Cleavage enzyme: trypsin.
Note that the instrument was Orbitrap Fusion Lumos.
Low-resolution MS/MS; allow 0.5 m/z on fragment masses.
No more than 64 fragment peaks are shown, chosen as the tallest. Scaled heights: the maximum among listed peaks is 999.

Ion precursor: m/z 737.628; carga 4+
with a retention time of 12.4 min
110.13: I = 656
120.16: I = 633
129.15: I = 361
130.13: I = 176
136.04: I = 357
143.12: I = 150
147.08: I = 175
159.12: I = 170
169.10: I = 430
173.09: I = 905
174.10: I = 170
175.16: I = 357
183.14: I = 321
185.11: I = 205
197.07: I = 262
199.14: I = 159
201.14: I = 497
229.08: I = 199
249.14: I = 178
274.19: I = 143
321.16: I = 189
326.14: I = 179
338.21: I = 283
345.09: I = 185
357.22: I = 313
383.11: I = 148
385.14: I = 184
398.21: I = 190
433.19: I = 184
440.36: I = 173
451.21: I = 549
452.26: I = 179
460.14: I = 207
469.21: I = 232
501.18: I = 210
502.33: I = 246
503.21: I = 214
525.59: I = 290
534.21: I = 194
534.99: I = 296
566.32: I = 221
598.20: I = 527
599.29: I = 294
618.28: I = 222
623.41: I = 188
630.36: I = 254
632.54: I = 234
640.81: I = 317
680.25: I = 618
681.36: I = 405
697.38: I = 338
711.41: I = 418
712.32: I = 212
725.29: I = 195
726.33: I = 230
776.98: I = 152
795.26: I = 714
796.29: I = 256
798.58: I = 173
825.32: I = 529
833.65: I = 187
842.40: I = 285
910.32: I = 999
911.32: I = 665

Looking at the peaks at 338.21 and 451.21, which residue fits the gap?
Measured gap 113.00 versus residue mass 113.08: a match to leucine or isoleucine (L/I).

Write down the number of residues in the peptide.
It contains 26 residues.

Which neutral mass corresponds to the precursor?
Using (m/z − 1.00728) × 4, the mass is 2946.483 Da.

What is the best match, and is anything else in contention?
  RQLAELNKNPVEGFSAGLIDDNDLYR	confident

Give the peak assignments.
910.32 y7 | 795.26 y6 | 911.32 y7 isotope | 120.16 immonium F | 680.25 y5 | 451.21 y3 | 825.32 b7 | 598.20 b5 | 711.41 b6 | 129.15 a1 | 175.16 y1 | 136.04 immonium Y | 842.40 b15++ | 338.21 y2 | 796.29 y6 isotope | 469.21 b4 | 566.32 y4 | 712.32 b6 isotope | 725.29 b13++ | 534.21 b9++ | 398.21 b3 | 433.19 y3-H2O | 452.26 y3 isotope | 143.12 b2++

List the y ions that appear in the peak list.
y1, y2, y3, y4, y5, y6 and y7.